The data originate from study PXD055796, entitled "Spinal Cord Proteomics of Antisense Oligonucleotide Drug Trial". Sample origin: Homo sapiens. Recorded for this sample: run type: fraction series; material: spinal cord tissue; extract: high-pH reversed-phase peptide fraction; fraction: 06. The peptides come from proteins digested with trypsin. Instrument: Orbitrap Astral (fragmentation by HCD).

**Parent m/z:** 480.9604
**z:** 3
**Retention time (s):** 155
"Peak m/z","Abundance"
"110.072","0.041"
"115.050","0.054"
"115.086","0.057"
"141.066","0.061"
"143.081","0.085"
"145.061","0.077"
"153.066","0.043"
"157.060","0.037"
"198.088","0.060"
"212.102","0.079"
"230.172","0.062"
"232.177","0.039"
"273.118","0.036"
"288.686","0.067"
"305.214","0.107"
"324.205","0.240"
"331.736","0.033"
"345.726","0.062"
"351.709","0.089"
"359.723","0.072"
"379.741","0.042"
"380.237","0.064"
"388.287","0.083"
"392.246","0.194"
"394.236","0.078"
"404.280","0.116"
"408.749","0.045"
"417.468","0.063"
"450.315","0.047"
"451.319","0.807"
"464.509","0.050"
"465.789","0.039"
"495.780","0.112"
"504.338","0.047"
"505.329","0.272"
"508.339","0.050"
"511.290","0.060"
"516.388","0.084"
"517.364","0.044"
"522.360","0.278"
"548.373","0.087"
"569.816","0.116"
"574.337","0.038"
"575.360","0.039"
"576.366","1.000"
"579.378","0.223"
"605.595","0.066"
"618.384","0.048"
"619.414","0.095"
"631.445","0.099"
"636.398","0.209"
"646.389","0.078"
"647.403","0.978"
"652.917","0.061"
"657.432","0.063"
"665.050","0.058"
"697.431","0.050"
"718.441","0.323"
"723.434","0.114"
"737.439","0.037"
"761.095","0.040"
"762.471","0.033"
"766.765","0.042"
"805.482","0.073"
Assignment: [TMTpro]-SLAAASGGAK[TMTpro], probability 99%
Calculated mass: 1439.8593 Da | Mass error: +0.0 ppm | Matched intensity: 62% | Bond coverage: 9 of 9 | Cleavage: one end was not made by the enzyme
Annotation:
115.050 → int(GG)
115.086 → int(AA-CO)
143.081 → int(AA)
145.061 → int(SG)
273.118 → int(ASGG)
305.214 → cleaved tag
392.246 → b1
451.319 → y1
505.329 → b2
522.360 → y2
548.373 → a3
576.366 → b3
579.378 → y3
618.384 → y4-H2O
636.398 → y4
647.403 → b4
718.441 → b5
723.434 → y5